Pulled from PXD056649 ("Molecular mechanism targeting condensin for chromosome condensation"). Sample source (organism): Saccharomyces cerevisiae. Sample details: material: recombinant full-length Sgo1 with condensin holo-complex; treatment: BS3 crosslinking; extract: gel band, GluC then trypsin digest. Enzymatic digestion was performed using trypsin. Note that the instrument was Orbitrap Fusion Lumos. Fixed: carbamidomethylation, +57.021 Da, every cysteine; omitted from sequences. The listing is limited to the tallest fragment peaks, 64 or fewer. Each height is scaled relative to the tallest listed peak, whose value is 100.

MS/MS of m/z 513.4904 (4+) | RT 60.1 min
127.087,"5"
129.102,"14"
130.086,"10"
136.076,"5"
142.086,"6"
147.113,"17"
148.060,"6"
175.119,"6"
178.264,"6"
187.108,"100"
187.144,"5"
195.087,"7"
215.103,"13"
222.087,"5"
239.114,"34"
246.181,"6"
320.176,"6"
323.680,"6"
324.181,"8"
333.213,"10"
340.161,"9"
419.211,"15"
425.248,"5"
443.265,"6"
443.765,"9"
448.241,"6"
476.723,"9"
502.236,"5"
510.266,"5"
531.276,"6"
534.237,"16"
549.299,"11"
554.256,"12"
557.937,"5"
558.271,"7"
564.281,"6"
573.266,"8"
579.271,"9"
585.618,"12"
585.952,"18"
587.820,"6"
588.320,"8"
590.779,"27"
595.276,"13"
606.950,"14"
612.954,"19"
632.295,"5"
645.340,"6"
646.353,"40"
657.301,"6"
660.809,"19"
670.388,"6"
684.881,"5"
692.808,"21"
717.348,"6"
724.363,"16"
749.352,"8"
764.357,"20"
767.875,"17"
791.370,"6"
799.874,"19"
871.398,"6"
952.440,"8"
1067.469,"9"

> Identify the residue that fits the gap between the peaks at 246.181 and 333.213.
The interval measures 87.032 and matches serine (S), residue mass 87.032.

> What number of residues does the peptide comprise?
18 residues long.

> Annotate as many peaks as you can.
  129.102 y1-H2O
  130.086 y1-NH3
  147.113 y1
  187.108 a2
  215.103 b2
  239.114 TH internal
  246.181 y2
  333.213 y3
  340.161 THT internal
  419.211 y7++
  448.241 y4
  476.723 y8++
  502.236 y9-CH4SO++
  531.276 y5-CH4SO
  534.237 y9++
  554.256 b5
  579.271 y15+++
  590.779 y10++
  595.276 y5
  612.954 y16+++
  660.809 y12-CH4SO++
  692.808 y12++
  717.348 y13-CH4SO++
  724.363 b7
  749.352 y13++
  767.875 y14-CH4SO++
  799.874 y14++
  871.398 b8
  952.440 y8
  1067.469 y9

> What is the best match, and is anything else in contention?
DVTHTLGM[Oxidation]LDDNKM[Oxidation]DSVK, confident

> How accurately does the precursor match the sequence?
The error is -1.1 ppm, given a calculated m/z of 513.4910.

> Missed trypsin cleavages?
1 (after K13).

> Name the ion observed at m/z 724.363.
Ion: b7. m/z: 724.363. Corresponds to the first 7 residues (DVTHTLG), charge 1+.